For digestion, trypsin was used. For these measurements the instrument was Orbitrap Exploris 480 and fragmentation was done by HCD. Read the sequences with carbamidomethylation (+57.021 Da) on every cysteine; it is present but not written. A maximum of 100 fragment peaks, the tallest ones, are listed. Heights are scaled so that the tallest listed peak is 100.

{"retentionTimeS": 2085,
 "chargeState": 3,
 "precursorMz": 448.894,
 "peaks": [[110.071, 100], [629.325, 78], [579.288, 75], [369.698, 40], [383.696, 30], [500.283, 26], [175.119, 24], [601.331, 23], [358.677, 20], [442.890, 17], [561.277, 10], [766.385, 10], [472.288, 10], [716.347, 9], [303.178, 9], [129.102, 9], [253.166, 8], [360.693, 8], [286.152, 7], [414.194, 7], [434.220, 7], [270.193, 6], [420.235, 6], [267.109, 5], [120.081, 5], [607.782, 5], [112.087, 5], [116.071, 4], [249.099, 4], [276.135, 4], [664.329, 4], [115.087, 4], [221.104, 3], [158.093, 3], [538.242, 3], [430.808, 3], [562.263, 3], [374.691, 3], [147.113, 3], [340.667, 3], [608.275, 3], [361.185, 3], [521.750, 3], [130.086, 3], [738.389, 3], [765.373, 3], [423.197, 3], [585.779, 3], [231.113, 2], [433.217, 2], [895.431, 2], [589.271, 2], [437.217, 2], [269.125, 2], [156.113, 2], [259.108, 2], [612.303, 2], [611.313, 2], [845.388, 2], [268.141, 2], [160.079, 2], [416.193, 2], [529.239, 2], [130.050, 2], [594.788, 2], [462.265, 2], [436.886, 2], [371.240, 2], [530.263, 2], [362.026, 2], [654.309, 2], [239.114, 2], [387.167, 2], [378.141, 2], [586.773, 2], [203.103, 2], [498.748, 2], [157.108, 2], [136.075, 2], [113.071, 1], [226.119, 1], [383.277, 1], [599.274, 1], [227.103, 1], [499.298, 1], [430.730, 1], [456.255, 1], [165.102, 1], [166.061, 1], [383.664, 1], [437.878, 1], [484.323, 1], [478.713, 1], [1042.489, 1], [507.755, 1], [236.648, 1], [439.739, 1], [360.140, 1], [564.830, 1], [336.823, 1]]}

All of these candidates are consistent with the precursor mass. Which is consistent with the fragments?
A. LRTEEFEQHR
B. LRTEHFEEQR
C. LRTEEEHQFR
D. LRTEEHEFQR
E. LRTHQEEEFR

D fits best.

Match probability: 0.99
Fragment matches: 175.119 is y1 +R | 303.178 is y2 +Q | 579.288 is y4 +EF | 716.347 is y5 +H | 358.677 is y5++ | 845.388 is y6 +E | 423.197 is y6++ | 538.242 is y8++ +TE | 270.193 is b2 +LR | 371.240 is b3 +T | 500.283 is b4 +E | 629.325 is b5 +E | 766.385 is b6 +H | 383.696 is b6++ | 895.431 is b7 +E | 1042.489 is b8 +F | 521.750 is b8++ | 585.779 is b9++ +Q | 157.108 is y1-H2O | 158.093 is y1-NH3 | 286.152 is y2-NH3 | 433.217 is y3-NH3 | 561.277 is y4-H2O | 562.263 is y4-NH3 | 414.194 is y6-H2O++ | 478.713 is y7-H2O++ | 529.239 is y8-H2O++ | 607.782 is y9-NH3++ | 253.166 is b2-NH3 | 611.313 is b5-H2O | 612.303 is b5-NH3 | 374.691 is b6-H2O++ | 472.288 is a4 | 601.331 is a5 | 738.389 is a6 | 442.890 is precursor-H2O+++ | 239.114 is int EH-CO | 249.099 is int EH-H2O | 267.109 is int EH | 276.135 is int FQ | 360.140 is int TEE | 110.071 is Imm-H | 112.087 is Imm-R-NH3 | 120.081 is Imm-F